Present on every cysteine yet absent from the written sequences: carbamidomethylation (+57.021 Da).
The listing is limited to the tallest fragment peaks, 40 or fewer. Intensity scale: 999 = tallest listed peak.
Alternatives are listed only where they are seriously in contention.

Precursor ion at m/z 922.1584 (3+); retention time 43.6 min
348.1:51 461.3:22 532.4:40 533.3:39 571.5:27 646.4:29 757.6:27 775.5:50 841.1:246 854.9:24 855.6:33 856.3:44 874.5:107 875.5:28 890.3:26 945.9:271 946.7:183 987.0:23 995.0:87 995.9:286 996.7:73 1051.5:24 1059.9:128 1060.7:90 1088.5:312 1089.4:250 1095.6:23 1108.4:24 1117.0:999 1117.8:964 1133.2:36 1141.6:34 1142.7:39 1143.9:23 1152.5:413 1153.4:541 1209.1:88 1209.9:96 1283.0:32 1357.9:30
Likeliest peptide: AEFLAGGEVPIPLITN(+0.98)NQ(+0.98)FTVEFKK (35%) / AEFLAGGEVPIPLITN(+0.98)N(+0.98)QFTVEFKK (35%) / AEFLAGGEVPIPLITNN(+0.98)Q(+0.98)FTVEFKK (15%)
Matched peaks for the leading candidate: 348.1 -> b3; 461.3 -> b4; 532.4 -> b5; 646.4 -> b7; 775.5 -> b8; 841.1 -> y14²⁺; 855.6 -> y23³⁺; 874.5 -> b9; 875.5 -> b9 M+1; 945.9 -> y16²⁺; 995.9 -> y17²⁺; 1059.9 -> y18²⁺; 1088.5 -> y19²⁺; 1117.0 -> y20²⁺; 1141.6 -> y9; 1152.5 -> y21²⁺; 1209.1 -> y22²⁺; 1283.0 -> y23²⁺

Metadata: Sample details: organism: Myxococcus xanthus; strain: DK1622; material: cell envelope. The peptides result from digestion with trypsin. Tandem mass spectra were obtained on LTQ Orbitrap Elite by means of CID fragmentation. The fragment scans are low resolution (about ±0.5 m/z).